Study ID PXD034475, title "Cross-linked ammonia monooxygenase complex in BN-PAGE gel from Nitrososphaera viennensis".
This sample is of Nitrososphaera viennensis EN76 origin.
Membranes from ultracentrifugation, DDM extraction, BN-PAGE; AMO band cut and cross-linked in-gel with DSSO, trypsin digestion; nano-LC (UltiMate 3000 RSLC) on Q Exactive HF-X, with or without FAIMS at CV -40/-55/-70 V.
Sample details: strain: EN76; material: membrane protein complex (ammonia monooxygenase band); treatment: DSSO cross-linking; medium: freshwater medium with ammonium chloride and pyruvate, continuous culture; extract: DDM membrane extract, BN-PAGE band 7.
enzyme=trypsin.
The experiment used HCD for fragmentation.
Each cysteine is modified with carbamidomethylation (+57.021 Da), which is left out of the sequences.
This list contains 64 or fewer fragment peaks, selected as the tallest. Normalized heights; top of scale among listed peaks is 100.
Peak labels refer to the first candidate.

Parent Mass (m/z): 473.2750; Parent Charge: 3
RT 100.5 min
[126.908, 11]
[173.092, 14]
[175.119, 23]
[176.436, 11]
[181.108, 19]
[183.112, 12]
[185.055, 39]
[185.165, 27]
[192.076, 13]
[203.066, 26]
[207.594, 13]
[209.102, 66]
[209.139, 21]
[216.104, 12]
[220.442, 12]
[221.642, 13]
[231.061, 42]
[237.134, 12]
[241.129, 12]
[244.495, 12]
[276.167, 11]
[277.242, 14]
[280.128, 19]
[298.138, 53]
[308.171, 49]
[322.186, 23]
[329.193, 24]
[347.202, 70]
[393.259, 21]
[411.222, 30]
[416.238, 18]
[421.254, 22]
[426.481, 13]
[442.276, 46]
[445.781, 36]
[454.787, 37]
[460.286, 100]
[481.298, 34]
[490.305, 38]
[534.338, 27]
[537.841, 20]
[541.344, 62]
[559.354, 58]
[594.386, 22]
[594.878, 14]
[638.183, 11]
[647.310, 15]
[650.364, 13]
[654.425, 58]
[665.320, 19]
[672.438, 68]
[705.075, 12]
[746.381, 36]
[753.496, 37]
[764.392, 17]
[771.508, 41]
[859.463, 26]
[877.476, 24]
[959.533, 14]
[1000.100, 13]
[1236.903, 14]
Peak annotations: -
Suggested sequence: no peptide assigned
Neutral mass: 1416.803 Da